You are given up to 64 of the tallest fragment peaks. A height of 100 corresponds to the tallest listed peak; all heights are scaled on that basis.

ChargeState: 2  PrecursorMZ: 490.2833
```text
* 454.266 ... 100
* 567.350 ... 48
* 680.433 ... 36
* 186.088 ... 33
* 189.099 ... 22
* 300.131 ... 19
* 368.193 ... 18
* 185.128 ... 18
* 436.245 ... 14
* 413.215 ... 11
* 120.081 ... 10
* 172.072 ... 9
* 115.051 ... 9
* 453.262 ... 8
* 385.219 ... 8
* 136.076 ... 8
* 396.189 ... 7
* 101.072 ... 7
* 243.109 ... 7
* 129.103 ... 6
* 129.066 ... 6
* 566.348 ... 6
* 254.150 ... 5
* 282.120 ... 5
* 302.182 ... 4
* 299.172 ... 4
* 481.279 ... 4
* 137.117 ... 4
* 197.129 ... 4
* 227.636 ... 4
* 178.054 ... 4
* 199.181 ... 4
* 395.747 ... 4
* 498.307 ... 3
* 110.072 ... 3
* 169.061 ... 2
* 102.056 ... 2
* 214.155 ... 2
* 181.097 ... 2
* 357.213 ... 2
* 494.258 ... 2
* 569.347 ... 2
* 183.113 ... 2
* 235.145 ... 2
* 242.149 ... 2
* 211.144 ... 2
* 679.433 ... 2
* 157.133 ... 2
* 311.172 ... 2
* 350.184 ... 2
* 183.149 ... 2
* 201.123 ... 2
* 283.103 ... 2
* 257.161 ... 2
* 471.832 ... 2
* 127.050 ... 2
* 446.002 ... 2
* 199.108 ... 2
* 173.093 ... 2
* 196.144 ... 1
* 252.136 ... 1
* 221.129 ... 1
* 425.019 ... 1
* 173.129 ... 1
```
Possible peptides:
#1 GGGQIIPTAR(+10) (confident, 99%)
PTMs: a heavy SILAC label on R10 | Error: +3.5 ppm | Matched intensity: 69% | Bond coverage: 7 of 9 | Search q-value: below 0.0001
Interpreted peaks:
```text
* 454.266 ... 100 (y4)
* 567.350 ... 48 (y5)
* 680.433 ... 36 (y6)
* 186.088 ... 33 (internal-GQ)
* 189.099 ... 22 (?)
* 300.131 ... 19 (b4)
* 368.193 ... 18 (?)
* 185.128 ... 18 (y1)
* 436.245 ... 14 (?)
* 413.215 ... 11 (b5)
* 120.081 ... 10 (?)
* 172.072 ... 9 (b3)
* 115.051 ... 9 (b2)
* 453.262 ... 8 (y9-NH3++)
* 385.219 ... 8 (a5)
* 136.076 ... 8 (?)
* 396.189 ... 7 (b5-NH3)
* 101.072 ... 7 (imm(Q))
* 243.109 ... 7 (internal-GGQ)
* 129.103 ... 6 (?)
* 129.066 ... 6 (?)
* 566.348 ... 6 (?)
* 254.150 ... 5 (?)
* 282.120 ... 5 (b4-H2O)
* 302.182 ... 4 (?)
* 299.172 ... 4 (internal-GQI)
* 481.279 ... 4 (precursor-H2O++)
* 137.117 ... 4 (?)
* 197.129 ... 4 (?)
* 227.636 ... 4 (?)
* 178.054 ... 4 (?)
* 199.181 ... 4 (?)
* 395.747 ... 4 (y7-H2O++)
* 498.307 ... 3 (?)
* 110.072 ... 3 (?)
* 169.061 ... 2 (?)
* 102.056 ... 2 (?)
* 214.155 ... 2 (internal-QI-CO)
* 181.097 ... 2 (internal-PT-H2O)
* 357.213 ... 2 (y3)
* 494.258 ... 2 (?)
* 569.347 ... 2 (?)
* 183.113 ... 2 (?)
* 235.145 ... 2 (?)
* 242.149 ... 2 (internal-QI)
* 211.144 ... 2 (internal-IP)
* 679.433 ... 2 (?)
* 157.133 ... 2 (?)
* 311.172 ... 2 (?)
* 350.184 ... 2 (?)
* 183.149 ... 2 (internal-IP-CO)
* 201.123 ... 2 (?)
* 283.103 ... 2 (b4-NH3)
* 257.161 ... 2 (?)
* 471.832 ... 2 (?)
* 127.050 ... 2 (?)
* 446.002 ... 2 (?)
* 199.108 ... 2 (internal-PT)
* 173.093 ... 2 (internal-TA)
* 196.144 ... 1 (?)
* 252.136 ... 1 (?)
* 221.129 ... 1 (?)
* 425.019 ... 1 (?)
* 173.129 ... 1 (?)
```

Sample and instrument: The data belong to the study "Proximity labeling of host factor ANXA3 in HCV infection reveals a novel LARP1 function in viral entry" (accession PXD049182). SILAC-labeled Huh7.5 cells, biotin labeling, streptavidin pull-down of mixed light/heavy lysates, SDS-PAGE and in-gel trypsin digestion; nanoAcquity C18 60 min gradient, Q Exactive DDA top15 HCD. Conditions of this sample: organism: Homo sapiens; hepatitis C virus; strain: Huh7.5; material: cell lysate streptavidin pull-down; extract: biotinylated proteins, streptavidin enrichment, in-gel trypsin digest. Peptides were generated by digestion with trypsin. The peptide ions were fragmented by HCD; the mass spectrometer was Q Exactive.